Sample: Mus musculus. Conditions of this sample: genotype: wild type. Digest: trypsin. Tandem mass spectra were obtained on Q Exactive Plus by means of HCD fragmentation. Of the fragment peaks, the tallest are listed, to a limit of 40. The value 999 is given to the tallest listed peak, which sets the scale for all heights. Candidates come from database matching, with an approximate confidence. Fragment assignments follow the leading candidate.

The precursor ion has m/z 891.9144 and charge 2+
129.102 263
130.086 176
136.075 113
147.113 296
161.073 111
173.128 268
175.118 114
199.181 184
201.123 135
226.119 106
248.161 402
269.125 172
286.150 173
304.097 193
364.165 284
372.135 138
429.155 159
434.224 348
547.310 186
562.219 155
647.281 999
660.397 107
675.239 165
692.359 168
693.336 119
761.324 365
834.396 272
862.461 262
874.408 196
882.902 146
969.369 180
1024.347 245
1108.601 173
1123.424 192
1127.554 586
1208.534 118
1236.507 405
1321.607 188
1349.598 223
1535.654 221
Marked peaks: 147.113 is y1, 248.161 is y2, 434.224 is y4, 547.310 is y5, 660.397 is y6, 834.396 is y14^2, 1024.347 is b8, 1123.424 is b9, 562.219 is b9^2, 1236.507 is b10, 1349.598 is b11, 1535.654 is b13, 129.102 is y1-H2O, 130.086 is y1-NH3, 1321.607 is a11, 882.902 is prec-H2O^2, 136.075 is imm Y
Top candidate: N(deam)GC(cam)RPYC(cam)DVLIGETK, 0.40 / something unlisted, 0.60